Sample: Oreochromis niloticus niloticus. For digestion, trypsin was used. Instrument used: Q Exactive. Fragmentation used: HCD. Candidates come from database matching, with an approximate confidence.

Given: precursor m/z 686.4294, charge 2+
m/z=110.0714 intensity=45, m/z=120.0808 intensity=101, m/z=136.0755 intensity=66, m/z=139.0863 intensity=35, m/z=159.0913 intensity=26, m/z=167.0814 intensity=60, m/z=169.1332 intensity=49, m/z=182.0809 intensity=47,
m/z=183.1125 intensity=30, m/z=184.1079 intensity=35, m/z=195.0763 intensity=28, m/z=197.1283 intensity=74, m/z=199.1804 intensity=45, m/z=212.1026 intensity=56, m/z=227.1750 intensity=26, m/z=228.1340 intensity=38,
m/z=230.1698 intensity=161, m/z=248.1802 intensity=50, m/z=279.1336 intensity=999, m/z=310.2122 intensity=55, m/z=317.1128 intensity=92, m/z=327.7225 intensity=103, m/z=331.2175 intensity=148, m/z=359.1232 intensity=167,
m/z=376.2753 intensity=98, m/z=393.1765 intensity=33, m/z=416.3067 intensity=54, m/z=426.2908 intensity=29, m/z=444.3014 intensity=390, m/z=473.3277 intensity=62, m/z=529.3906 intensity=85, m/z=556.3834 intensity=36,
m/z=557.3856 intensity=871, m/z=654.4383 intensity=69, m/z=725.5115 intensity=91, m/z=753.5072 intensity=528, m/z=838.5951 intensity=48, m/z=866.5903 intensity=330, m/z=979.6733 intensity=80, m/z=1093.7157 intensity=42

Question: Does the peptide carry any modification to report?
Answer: Yes, namely a TMT 6/10/11-plex tag on the N-terminus.

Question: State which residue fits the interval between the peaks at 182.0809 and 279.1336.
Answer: Between the peaks lies a gap of 97.0527, matching proline (P), for which the residue mass is 97.0528.

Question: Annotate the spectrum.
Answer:
* 182.0809 = y1 +Y
* 279.1336 = y2 +P
* 393.1765 = y3 +N
* 331.2175 = b1 +[+229.1629]-T
* 444.3014 = b2 +L
* 557.3856 = b3 +L
* 654.4383 = b4 +P
* 753.5072 = b5 +V
* 866.5903 = b6 +L
* 979.6733 = b7 +L
* 1093.7157 = b8 +N
* 426.2908 = b2-H2O
* 416.3067 = a2
* 529.3906 = a3
* 725.5115 = a5
* 838.5951 = a6
* 169.1332 = internal PV-CO
* 184.1079 = internal NP-CO
* 197.1283 = internal PV
* 199.1804 = internal LL-CO
* 212.1026 = internal NP
* 227.1750 = internal LL
* 228.1340 = internal LN
* 310.2122 = internal LPV
* 136.0755 = imm. Y
* 230.1698 = whole tag

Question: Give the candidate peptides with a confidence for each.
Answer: [+229.1629]-TLLPVLLNPY
Match confidence: 0.99

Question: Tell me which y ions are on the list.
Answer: y1, y2 and y3.